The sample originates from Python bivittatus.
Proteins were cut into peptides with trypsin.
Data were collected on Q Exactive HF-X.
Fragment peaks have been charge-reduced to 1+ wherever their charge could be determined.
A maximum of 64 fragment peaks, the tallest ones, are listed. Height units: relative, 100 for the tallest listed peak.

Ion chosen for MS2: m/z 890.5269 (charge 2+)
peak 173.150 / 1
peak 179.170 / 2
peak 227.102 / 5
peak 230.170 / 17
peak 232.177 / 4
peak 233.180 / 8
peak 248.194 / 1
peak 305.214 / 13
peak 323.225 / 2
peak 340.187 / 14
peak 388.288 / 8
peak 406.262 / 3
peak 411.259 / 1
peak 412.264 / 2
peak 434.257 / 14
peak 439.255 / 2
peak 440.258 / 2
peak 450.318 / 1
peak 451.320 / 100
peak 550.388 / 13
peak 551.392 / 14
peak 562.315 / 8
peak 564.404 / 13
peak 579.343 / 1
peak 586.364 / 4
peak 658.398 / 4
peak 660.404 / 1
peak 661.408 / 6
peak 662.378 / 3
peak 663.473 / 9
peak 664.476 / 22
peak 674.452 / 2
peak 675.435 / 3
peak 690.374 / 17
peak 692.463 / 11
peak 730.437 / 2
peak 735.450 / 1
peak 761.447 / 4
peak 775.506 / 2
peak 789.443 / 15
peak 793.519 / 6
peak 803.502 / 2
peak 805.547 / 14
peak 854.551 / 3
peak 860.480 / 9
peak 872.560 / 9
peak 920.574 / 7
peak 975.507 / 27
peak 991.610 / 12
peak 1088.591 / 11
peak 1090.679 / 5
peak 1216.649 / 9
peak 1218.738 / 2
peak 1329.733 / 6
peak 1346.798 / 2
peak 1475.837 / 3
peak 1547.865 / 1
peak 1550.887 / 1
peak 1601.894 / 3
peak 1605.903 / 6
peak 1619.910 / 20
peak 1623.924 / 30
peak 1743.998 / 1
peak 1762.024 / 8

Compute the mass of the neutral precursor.
From (m/z − 1.00728) × 2 we get 1779.039 Da.

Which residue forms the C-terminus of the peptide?
Lysine, symbol K.

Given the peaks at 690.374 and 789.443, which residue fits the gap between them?
Gap 99.069: valine (V), residue mass 99.068.

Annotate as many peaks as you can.
451.320: y1; 564.404: y2; 692.463: y3; 805.547: y4; 920.574: y5; 991.610: y6; 1090.679: y7; 1218.738: y8; 1346.798: y9; 434.257: b1; 562.315: b2; 690.374: b3; 789.443: b4; 860.480: b5; 975.507: b6; 1088.591: b7; 1216.649: b8; 1329.733: b9; 674.452: y3-H2O; 675.435: y3-NH3; 406.262: a1; 662.378: a3; 761.447: a4; 305.214: intact tag

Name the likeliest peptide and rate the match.
(tmtpro)-EQQVADIQLK(tmtpro) [confident]